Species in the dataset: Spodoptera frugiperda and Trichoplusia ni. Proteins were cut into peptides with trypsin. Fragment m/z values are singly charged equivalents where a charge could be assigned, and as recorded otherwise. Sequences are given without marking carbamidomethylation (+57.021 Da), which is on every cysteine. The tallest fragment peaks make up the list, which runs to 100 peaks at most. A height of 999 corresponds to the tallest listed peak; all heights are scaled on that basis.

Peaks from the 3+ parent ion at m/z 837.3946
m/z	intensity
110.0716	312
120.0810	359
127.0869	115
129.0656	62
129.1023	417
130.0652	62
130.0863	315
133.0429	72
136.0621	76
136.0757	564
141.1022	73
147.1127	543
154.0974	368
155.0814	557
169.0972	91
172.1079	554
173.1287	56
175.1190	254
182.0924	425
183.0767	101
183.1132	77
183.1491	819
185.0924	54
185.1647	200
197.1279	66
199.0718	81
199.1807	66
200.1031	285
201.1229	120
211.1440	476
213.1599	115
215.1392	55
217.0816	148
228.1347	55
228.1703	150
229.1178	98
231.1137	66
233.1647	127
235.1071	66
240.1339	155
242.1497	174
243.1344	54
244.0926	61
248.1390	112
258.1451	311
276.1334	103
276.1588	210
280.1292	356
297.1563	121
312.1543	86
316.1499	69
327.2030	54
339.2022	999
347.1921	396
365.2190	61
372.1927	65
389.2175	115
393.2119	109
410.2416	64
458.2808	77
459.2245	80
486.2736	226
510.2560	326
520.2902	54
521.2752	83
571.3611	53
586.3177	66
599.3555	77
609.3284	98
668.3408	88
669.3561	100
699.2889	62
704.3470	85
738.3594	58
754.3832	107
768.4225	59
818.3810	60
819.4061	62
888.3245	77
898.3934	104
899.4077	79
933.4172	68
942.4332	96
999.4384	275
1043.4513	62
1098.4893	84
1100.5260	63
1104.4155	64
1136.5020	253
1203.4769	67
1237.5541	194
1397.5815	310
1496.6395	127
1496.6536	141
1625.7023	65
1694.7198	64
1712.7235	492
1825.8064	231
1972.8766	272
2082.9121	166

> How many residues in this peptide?
21 residues long.

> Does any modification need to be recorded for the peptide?
No modification to report.

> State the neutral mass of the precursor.
2509.162 Da, from (m/z − 1.00728) × 3.

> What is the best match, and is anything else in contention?
1. QAPLQFLSEVCTHTCEVYAEK - very strong, 99%

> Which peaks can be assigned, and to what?
* 339.2022 = internal-PLQ
* 183.1491 = internal-PL-CO
* 136.0757 = imm. Y
* 172.1079 = a2
* 147.1127 = y1
* 1712.7235 = y14
* 211.1440 = internal-PL
* 182.0924 = b2-H2O
* 129.1023 = y1-H2O
* 347.1921 = y3
* 120.0810 = imm. F
* 280.1292 = b3-NH3
* 510.2560 = y4
* 130.0863 = y1-NH3
* 110.0716 = imm. H
* 258.1451 = y2-H2O
* 1397.5815 = y11
* 200.1031 = b2
* 999.4384 = y8
* 1972.8766 = y16
* 1136.5020 = y9
* 1825.8064 = y15
* 486.2736 = internal-PLQF
* 276.1588 = y2
* 1237.5541 = y10
* 242.1497 = internal-LQ
* 2082.9121 = y17-H2O
* 217.0816 = internal-SE
* 1496.6536 = y12
* 297.1563 = b3
* 201.1229 = internal-LS
* 389.2175 = internal-LQF
* 248.1390 = internal-QF-CO
* 393.2119 = b4-NH3
* 898.3934 = y7
* 276.1334 = internal-QF
* 183.0767 = b2-NH3
* 609.3284 = y5
* 229.1178 = internal-EV
* 942.4332 = b16-H2O^2
* 169.0972 = internal-AP
* 668.3408 = b6-NH3
* 521.2752 = b5-NH3
* 199.0718 = internal-SE-H2O
* 599.3555 = internal-PLQFL
* 183.1132 = internal-LS-H2O
* 141.1022 = internal-AP-CO
* 133.0429 = imm. C(cam)
* 316.1499 = internal-SEV
* 235.1071 = internal-YA
* 1625.7023 = y13
* 1694.7198 = y14-H2O
* 410.2416 = b4
* 699.2889 = y11^2
* 738.3594 = y6
* 173.1287 = internal-LS-CO
* 520.2902 = b5-H2O

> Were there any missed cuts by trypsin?
There are none.